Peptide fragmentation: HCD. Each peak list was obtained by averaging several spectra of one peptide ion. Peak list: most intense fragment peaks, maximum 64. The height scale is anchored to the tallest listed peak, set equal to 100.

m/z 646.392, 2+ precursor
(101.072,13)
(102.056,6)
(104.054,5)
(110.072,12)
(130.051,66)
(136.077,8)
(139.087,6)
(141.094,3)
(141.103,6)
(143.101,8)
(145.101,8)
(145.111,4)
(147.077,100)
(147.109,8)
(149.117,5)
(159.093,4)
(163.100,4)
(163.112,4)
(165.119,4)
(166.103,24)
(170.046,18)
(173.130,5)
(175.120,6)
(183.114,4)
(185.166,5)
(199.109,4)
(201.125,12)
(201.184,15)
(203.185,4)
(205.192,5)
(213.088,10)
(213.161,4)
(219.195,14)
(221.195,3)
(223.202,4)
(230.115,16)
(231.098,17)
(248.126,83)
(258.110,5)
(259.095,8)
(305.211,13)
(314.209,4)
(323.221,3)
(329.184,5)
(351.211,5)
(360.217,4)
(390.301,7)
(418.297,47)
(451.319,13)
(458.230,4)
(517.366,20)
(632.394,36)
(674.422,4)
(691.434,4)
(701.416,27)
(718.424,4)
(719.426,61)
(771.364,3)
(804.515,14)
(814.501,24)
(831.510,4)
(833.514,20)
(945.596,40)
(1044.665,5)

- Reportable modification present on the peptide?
  Yes, the peptide carries an iTRAQ 8-plex tag on the N-terminus.

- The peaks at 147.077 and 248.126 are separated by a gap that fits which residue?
  A residue mass of 101.048, that of threonine (T), matches the observed gap of 101.049.

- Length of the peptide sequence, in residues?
  Residues: 9.

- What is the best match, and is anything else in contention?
  [+304.2054]-LVDSILVTQ
ID confidence: 0.99
Runners-up: nothing close

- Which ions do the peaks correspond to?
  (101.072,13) imm Q
(102.056,6) unassigned
(104.054,5) unassigned
(110.072,12) unassigned
(130.051,66) y1-NH3
(136.077,8) unassigned
(139.087,6) unassigned
(141.094,3) unassigned
(141.103,6) unassigned
(143.101,8) unassigned
(145.101,8) unassigned
(145.111,4) unassigned
(147.077,100) y1
(147.109,8) unassigned
(149.117,5) unassigned
(159.093,4) unassigned
(163.100,4) unassigned
(163.112,4) unassigned
(165.119,4) unassigned
(166.103,24) unassigned
(170.046,18) unassigned
(173.130,5) int(SI-CO)
(175.120,6) unassigned
(183.114,4) int(SI-H2O)
(185.166,5) int(LV-CO)
(199.109,4) unassigned
(201.125,12) int(SI)
(201.184,15) unassigned
(203.185,4) unassigned
(205.192,5) unassigned
(213.088,10) unassigned
(213.161,4) int(LV)
(219.195,14) unassigned
(221.195,3) unassigned
(223.202,4) unassigned
(230.115,16) y2-H2O
(231.098,17) y2-NH3
(248.126,83) y2
(258.110,5) unassigned
(259.095,8) unassigned
(305.211,13) cleaved tag
(314.209,4) int(SIL)
(323.221,3) unassigned
(329.184,5) y3-H2O
(351.211,5) unassigned
(360.217,4) unassigned
(390.301,7) a1
(418.297,47) b1
(451.319,13) unassigned
(458.230,4) unassigned
(517.366,20) b2
(632.394,36) b3
(674.422,4) unassigned
(691.434,4) a4
(701.416,27) b4-H2O
(718.424,4) unassigned
(719.426,61) b4
(771.364,3) unassigned
(804.515,14) unassigned
(814.501,24) b5-H2O
(831.510,4) unassigned
(833.514,20) unassigned
(945.596,40) b6
(1044.665,5) b7

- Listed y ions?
  y1 and y2.

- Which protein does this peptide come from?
  D-allose-binding periplasmic protein (alsB, P39265), residues 303 to 311.